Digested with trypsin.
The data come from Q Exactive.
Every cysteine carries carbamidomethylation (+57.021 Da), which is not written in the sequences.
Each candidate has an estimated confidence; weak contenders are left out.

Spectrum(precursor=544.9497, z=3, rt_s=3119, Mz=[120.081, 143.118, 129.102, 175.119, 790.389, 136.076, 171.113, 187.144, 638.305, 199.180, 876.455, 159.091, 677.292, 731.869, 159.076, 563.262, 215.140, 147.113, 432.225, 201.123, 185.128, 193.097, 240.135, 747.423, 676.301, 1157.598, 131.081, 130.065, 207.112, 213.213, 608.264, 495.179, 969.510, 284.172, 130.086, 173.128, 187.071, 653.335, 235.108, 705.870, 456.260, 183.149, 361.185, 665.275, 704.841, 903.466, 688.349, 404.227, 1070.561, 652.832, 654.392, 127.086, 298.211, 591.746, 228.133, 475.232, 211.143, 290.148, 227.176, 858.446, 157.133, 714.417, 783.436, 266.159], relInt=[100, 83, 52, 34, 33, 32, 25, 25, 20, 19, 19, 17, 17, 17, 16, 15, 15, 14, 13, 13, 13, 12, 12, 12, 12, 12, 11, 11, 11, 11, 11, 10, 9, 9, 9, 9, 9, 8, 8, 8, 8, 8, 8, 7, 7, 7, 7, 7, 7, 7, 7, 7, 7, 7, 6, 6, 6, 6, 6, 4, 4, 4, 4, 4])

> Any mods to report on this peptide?
Modifications to report: none.

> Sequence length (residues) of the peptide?
14 residues.

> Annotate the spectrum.
120.081  imm. F
143.118  a2
129.102  y1-H2O
171.113  b2
159.091  imm. W
731.869  y12^2
147.113  y1
240.135  b3-H2O
1157.598  y9
969.510  y7
284.172  y2
130.086  y1-NH3
653.335  y10^2 isotope
688.349  y11^2
1070.561  y8
652.832  y10^2
654.392  y5
783.436  y6
266.159  y2-H2O

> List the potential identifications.
AVSAFSTWEKELHK (firm)